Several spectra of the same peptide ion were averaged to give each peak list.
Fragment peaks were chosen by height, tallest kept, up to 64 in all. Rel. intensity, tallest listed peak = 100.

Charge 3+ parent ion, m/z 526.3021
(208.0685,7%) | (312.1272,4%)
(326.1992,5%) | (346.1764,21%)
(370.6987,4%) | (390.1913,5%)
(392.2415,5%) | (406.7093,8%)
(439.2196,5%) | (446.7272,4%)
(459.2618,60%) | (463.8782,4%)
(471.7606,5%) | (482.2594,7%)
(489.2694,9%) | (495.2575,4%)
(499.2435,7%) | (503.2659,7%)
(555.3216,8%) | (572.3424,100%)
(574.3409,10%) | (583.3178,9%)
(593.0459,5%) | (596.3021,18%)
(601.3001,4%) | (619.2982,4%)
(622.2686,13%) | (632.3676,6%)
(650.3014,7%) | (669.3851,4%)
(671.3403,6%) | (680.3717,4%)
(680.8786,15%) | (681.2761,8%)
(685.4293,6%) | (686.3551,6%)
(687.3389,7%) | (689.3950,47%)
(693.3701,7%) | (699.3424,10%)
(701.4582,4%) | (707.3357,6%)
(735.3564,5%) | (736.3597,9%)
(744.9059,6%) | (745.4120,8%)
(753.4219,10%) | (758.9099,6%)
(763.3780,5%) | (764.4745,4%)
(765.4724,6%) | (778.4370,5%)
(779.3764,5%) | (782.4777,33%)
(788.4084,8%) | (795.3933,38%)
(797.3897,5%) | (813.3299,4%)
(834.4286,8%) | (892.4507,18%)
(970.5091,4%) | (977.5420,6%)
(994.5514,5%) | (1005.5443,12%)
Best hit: AQNLRPDPIILGNR, 99%
Matched intensity: 64%
Cleavages seen: 10 of 13
Stretches of unproven order: L4-R5, G12-R14
Matched peaks:
572.34  y5
459.26  y4
689.40  y12^2
795.39  b7
782.48  y7
346.18  y3
892.45  b8
680.88  y12-NH3^2
1005.54  b9
753.42  y13^2
583.32  b5
489.27  y9-NH3^2
555.32  y5-NH3
745.41  y13-NH3^2 iso1
482.26  int(LRPD)
693.37  b13-NH3^2
503.27  b9^2
632.37  y11^2
977.54  y9-NH3
744.91  y13-NH3^2
685.43  y6
994.55  y9
680.37  b6
446.73  b8^2

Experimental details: Species: Zea mays. Fragmentation = CID.